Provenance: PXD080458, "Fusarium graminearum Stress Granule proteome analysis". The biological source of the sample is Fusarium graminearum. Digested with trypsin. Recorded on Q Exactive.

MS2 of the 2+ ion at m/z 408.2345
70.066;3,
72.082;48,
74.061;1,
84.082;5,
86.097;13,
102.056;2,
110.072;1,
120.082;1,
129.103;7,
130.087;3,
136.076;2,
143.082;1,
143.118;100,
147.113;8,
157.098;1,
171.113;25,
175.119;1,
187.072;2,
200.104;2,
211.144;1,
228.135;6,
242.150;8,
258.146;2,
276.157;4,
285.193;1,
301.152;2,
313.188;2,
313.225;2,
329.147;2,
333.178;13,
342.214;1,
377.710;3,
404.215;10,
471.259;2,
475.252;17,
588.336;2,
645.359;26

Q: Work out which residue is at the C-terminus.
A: K (lysine).

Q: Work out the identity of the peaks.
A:
72.08: imm V
84.08: imm K-NH3
86.10: imm L/I
102.06: imm E
129.10: y1-H2O
130.09: y1-NH3
143.08: AA internal
143.12: a2
147.11: y1
157.10: VG internal
171.11: b2
187.07: GE internal
200.10: AAG internal
228.14: b3
242.15: GIA internal
258.15: y2-H2O
276.16: y2
313.19: GIAA internal
329.15: AAGE internal
333.18: y3
404.22: y4
475.25: y5
588.34: y6
645.36: y7

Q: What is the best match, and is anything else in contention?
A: AVGIAAGEK (prob. 0.99)

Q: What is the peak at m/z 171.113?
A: mz=171.113; ion=b2; description=the first 2 residues (AV), charge 1+

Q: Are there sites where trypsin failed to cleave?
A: None.